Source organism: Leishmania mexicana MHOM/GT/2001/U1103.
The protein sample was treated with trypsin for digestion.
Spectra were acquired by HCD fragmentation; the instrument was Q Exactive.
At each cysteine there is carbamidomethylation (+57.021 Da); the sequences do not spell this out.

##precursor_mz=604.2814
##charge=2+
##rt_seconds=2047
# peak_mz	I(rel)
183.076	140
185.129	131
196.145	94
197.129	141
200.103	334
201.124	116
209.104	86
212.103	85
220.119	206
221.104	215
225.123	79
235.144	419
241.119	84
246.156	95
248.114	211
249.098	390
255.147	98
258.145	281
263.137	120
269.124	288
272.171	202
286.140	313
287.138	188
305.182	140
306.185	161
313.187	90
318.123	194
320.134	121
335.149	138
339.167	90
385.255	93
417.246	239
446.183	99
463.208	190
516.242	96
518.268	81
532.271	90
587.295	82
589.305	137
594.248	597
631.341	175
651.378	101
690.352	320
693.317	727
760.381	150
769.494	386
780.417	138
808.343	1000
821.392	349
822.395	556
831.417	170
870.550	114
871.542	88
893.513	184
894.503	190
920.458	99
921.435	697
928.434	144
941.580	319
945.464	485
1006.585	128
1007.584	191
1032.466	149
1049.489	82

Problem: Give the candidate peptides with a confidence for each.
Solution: GTQLDVMQCR (almost certain)

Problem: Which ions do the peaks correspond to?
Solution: 808.343 y6, 693.317 y5, 921.435 y7, 594.248 y4, 269.124 b3-H2O, 318.123 y2-NH3, 463.208 y3, 287.138 b3, 1032.466 y8-NH3, 335.149 y2, 446.183 y3-NH3, 516.242 y8-H2O++, 1049.489 y8

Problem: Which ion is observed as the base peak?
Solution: That's y6 at m/z 808.343, in other words the last 6 residues (DVMQCR), charge 1+.

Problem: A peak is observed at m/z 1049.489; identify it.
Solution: At m/z 1049.489 the ion is y8, which denotes the last 8 residues (QLDVMQCR), charge 1+.